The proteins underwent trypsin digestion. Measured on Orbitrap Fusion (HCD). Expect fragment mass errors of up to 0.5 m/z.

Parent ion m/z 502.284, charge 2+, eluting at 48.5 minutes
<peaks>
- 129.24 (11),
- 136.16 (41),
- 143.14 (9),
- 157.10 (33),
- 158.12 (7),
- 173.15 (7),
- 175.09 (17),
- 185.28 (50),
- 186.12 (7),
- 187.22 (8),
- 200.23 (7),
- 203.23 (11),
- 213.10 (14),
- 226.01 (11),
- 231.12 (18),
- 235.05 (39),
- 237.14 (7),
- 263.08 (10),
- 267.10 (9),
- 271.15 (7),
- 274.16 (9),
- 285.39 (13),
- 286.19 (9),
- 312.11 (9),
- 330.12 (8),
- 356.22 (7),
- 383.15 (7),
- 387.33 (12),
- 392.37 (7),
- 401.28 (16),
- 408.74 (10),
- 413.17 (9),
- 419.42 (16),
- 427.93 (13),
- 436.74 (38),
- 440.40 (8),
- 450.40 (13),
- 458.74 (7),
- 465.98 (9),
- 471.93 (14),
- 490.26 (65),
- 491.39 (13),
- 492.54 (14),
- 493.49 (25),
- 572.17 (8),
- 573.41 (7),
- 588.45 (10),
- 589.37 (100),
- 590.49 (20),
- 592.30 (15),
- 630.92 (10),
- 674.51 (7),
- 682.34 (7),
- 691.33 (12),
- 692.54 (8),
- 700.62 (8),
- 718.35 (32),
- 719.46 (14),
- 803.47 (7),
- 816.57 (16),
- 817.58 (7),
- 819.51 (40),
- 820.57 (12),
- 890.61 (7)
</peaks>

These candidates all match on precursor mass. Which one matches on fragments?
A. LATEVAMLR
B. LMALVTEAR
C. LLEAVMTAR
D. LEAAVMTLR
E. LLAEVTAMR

A, that is, LATEVAMLR.

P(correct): 99%
Matched peaks: a2 or y1-18 157.10; y1 175.09; b2 185.28; y2-17 271.15; y3-18 or y7-18^2 401.28; y3 419.42; y4 490.26; y4 isotope 491.39; precursor-18^2 493.49; y5 589.37; y5 isotope 590.49; y6 718.35; y6 isotope 719.46; y7 819.51; y7 isotope 820.57; y8 890.61